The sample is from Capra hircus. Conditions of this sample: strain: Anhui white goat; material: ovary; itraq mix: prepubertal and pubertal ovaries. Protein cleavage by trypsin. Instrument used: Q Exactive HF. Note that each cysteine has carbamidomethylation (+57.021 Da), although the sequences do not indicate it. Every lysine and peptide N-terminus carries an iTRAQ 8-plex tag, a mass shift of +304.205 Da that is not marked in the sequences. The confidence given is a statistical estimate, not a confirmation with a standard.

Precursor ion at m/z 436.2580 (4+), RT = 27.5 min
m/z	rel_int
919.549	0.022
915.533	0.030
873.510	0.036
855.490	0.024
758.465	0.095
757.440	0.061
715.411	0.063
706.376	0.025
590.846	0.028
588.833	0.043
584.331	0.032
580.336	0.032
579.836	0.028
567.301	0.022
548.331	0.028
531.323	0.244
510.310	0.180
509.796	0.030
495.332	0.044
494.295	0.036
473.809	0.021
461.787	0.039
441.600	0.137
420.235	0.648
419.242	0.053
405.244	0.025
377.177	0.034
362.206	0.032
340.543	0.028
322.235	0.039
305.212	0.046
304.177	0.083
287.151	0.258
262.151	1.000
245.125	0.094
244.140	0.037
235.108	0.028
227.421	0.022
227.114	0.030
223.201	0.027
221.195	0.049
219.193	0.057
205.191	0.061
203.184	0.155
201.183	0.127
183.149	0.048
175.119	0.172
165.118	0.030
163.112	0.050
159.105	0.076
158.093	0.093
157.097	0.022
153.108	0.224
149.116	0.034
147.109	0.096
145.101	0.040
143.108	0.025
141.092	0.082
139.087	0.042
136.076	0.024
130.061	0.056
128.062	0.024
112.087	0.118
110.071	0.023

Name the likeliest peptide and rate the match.
DFRPLKDSR
Confidence in the match: 99%

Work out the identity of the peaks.
112.087: imm. R-NH3
158.093: y1-NH3
175.119: y1
244.140: y2-H2O
245.125: y2-NH3
262.151: y2
304.177: internal FR
305.212: cleaved tag
340.543: y6 3+
362.206: b3 2+
377.177: y3
405.244: y4 2+
420.235: b1
441.600: y8 3+
461.787: y5 2+
494.295: b7 3+
510.310: y6 2+
548.331: internal KD
567.301: b2
706.376: b3-NH3
915.533: b5-H2O

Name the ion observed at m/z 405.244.
The annotation at m/z 405.244 is y4 2+, which stands for the last 4 residues (KDSR), charge 2+.

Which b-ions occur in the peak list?
b1, b2, b3 and b7.

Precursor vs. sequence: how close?
Using the theoretical m/z of 436.2597, one obtains an error of -3.9 ppm.